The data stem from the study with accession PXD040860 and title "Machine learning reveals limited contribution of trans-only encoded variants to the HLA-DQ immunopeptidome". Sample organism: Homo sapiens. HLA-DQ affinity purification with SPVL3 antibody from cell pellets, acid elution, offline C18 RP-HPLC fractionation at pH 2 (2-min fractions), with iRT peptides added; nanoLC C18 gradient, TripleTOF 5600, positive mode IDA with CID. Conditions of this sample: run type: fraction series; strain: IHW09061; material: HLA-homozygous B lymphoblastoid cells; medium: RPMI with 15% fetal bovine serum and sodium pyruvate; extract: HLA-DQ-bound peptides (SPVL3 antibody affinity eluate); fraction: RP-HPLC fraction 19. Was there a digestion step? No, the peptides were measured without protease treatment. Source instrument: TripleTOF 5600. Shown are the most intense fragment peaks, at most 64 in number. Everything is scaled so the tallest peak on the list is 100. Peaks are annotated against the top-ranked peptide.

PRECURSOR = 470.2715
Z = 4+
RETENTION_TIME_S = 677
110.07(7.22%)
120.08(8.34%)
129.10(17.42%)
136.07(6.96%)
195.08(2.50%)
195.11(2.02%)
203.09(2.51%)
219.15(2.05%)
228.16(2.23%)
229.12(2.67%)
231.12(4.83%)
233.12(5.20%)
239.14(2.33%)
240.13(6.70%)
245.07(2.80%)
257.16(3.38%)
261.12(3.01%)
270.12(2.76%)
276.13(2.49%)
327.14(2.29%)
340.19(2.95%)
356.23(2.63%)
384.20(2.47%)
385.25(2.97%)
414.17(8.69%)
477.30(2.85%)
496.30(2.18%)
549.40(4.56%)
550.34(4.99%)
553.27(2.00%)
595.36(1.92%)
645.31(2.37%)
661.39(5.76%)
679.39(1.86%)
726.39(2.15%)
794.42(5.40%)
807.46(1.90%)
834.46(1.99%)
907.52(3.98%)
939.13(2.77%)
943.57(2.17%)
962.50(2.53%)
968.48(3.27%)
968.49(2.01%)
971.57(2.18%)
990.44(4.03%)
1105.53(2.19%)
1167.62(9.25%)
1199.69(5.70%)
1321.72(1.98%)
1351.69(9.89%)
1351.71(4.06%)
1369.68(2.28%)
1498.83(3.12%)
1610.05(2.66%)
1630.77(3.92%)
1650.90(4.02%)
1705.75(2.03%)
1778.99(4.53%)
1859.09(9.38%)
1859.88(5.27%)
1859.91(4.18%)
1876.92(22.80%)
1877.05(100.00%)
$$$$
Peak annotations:
- 550.34: y4
- 679.39: y5 +E
- 340.19: y5^2
- 794.42: y6 +D
- 907.52: y7 +L
- 1167.62: y9 +PY
- 1650.90: y13
- 1778.99: y14 +K
- 228.16: b2 +VK
- 356.23: b3 +Q
- 971.57: b8
- 1199.69: b10 +LD
- 385.25: y3-H2O
- 661.39: y5-H2O
- 477.30: b8-H2O^2
- 943.57: a8
Call: VKQKVQPYLDEFQKK
Probability: 99%
Chemical formula: C87H140N22O24; Error: +8.4 ppm; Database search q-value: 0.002; Source protein: Apolipoprotein A-I (APOA1, P15497); Protein positions: 116-130; Observed mass: 1877.057 Da